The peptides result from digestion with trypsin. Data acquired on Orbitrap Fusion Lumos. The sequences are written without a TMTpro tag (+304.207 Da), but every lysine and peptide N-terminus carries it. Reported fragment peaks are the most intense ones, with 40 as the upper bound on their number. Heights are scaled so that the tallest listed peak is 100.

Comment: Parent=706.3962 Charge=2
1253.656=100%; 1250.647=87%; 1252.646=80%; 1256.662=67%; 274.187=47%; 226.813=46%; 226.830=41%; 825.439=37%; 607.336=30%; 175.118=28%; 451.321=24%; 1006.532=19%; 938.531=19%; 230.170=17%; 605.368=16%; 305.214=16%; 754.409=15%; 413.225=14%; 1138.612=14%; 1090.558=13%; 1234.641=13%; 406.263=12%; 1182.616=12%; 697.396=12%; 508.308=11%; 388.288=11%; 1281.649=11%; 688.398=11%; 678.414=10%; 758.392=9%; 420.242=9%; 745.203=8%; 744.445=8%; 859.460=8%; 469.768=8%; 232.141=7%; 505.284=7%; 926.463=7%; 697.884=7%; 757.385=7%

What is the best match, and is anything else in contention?
  TFSNAIAEVR (very high)

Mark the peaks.
mz,ion
274.187,y2
825.439,b5
175.118,y1
1006.532,y9
938.531,b6
305.214,tag ion
754.409,b4
1138.612,b8
406.263,b1
697.396,parent-H2O++
859.460,y8
697.884,parent-NH3++

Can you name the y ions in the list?
y1, y2, y8 and y9.